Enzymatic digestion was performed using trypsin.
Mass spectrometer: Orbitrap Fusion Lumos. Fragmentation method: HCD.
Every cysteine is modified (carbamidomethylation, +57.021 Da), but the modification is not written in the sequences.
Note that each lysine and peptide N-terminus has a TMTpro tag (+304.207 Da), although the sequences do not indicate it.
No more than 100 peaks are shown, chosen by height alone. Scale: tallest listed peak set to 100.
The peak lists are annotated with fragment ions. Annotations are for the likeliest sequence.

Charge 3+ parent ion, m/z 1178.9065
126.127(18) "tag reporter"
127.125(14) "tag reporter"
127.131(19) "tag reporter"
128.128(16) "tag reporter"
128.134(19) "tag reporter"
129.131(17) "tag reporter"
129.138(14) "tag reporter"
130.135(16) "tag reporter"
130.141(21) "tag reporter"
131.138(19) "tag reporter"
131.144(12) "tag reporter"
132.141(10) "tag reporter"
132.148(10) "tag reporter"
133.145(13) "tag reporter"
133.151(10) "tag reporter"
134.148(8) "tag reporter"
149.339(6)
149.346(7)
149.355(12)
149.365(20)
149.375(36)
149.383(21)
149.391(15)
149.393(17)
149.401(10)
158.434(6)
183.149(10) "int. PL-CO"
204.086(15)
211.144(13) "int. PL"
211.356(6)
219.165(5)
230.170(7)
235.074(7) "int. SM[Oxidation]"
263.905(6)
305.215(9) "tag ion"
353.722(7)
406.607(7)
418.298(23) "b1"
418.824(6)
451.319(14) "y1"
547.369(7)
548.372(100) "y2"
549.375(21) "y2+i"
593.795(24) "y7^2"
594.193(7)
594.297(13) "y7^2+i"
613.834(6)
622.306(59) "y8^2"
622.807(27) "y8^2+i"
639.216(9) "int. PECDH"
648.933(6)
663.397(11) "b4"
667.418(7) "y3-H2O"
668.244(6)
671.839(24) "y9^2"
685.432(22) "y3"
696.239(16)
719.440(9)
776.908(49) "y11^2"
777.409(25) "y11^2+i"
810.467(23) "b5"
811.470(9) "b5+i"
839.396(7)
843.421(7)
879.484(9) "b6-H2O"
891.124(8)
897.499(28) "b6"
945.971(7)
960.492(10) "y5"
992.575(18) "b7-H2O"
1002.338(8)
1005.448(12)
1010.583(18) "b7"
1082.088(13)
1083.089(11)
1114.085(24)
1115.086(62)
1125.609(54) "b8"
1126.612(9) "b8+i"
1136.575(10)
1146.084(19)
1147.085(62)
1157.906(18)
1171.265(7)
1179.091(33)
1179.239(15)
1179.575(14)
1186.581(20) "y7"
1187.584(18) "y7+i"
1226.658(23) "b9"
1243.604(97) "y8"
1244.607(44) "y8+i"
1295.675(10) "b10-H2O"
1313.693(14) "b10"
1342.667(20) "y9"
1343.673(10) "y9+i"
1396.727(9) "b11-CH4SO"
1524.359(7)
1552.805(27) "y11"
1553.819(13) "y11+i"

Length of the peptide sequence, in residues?
27 residues in total.

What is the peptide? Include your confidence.
LGSTFSLDTSM[Oxidation]SM[Oxidation]NSSPLVGPECDHPK - firm